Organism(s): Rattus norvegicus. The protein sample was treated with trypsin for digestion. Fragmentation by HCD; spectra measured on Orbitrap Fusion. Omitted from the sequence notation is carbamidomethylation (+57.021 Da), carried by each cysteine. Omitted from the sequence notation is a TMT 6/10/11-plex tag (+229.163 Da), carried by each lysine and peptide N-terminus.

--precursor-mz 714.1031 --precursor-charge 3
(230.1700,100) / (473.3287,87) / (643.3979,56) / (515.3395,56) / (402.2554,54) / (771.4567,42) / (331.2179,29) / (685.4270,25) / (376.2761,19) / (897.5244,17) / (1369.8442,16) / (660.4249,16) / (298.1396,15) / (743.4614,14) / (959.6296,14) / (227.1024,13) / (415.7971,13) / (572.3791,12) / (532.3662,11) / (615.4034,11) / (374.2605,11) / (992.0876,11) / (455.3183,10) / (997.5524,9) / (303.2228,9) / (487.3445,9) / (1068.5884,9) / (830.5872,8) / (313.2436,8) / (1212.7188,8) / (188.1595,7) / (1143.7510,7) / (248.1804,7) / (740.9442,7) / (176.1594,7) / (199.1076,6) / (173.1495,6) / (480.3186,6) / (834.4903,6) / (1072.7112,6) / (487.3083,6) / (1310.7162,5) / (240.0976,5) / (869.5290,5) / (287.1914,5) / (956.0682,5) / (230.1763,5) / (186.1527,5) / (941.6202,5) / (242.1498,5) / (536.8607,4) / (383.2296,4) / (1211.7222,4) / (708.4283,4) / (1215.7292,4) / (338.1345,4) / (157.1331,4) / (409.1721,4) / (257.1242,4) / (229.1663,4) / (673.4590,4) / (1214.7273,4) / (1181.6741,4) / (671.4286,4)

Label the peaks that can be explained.
y1 +K 376.2761 | y2 +P 473.3287 | y3 +K 830.5872 | y3^2+ 415.7971 | y4 +E 959.6296 | y4^2+ 480.3186 | y5 +I 1072.7112 | y5^2+ 536.8607 | y6 +A 1143.7510 | y6^2+ 572.3791 | y8 +PE 1369.8442 | y8^2+ 685.4270 | b1 +T 331.2179 | b2 +A 402.2554 | b3 +L 515.3395 | b4 +Q 643.3979 | b5 +Q 771.4567 | b7 +PE 997.5524 | b8 +A 1068.5884 | b9 +I 1181.6741 | b10 +E 1310.7162 | b11^2+ +K 834.4903 | y2-H2O 455.3183 | y4-H2O 941.6202 | y9-NH3^2+ 740.9442 | a1 303.2228 | a2 374.2605 | a3 487.3445 | a4 615.4034 | a5 743.4614 | precursor-NH3^3+ 708.4283 | internal PE-CO 199.1076 | internal PE 227.1024 | internal LQ 242.1498 | internal QQ 257.1242 | internal PEA 298.1396 | internal EK 487.3083 | internal AIEK 671.4286 | internal PEAIEK 897.5244 | cleaved tag 230.1700

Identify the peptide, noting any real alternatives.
{"TALQQPEAIEKPK": "99%"}

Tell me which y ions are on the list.
y1, y2, y3, y4, y5, y6 and y8.

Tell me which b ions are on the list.
b1, b2, b3, b4, b5, b7, b8, b9, b10 and b11.